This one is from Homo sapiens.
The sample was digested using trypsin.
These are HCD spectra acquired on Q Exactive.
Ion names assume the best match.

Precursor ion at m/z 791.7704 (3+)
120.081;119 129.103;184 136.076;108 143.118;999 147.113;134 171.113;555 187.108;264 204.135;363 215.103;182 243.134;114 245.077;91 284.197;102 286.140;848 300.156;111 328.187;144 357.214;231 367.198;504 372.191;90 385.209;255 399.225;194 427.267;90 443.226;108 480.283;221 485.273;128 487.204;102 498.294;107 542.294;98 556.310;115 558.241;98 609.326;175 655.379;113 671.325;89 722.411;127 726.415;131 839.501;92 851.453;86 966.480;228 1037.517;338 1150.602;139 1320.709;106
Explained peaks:
- y1 +K, 147.113
- y2 +G, 204.135
- y3 +Y, 367.198
- y4 +I, 480.283
- y5 +E, 609.326
- y6 +I, 722.411
- y7 +E, 851.453
- y8 +D, 966.480
- y9 +A, 1037.517
- y10 +L, 1150.602
- y12 +GL, 1320.709
- b2 +AV, 171.113
- b3 +D, 286.140
- b4 +V, 385.209
- b5 +L, 498.294
- y1-H2O, 129.103
- y2-NH3, 187.108
- a2, 143.118
- a4, 357.214
- int. VD, 215.103
- int. EI, 243.134
- int. DE, 245.077
- int. VLA, 284.197
- int. EIG, 300.156
- int. DVL, 328.187
- int. K[+114.0429]E, 372.191
- int. DVLA, 399.225
- int. LAK[+114.0429], 427.267
- int. AK[+114.0429]E, 443.226
- int. K[+114.0429]EI, 485.273
- int. DEIE, 487.204
- int. K[+114.0429]EIG, 542.294
- int. LAK[+114.0429]E, 556.310
- immonium Y, 136.076
Peptide: AVDVLAK[+114.0429]EIGLLADEIEIYGK - 99%
Modifications: a diglycine remnant of ubiquitin on K7; Elemental formula: C107H177N25O35; Theoretical neutral mass: 2372.2839 Da; Precursor mass error: +2.3 ppm; Share of listed intensity explained: 92%; Cleavages seen: 15 of 20; Protein match: Monofunctional C1-tetrahydrofolate synthase, mitochondrial (MTHFD1L, Q6UB35); Protein's organism: Homo sapiens; Residues whose order the peaks leave open: A1-V2, A6-I9, G10-L11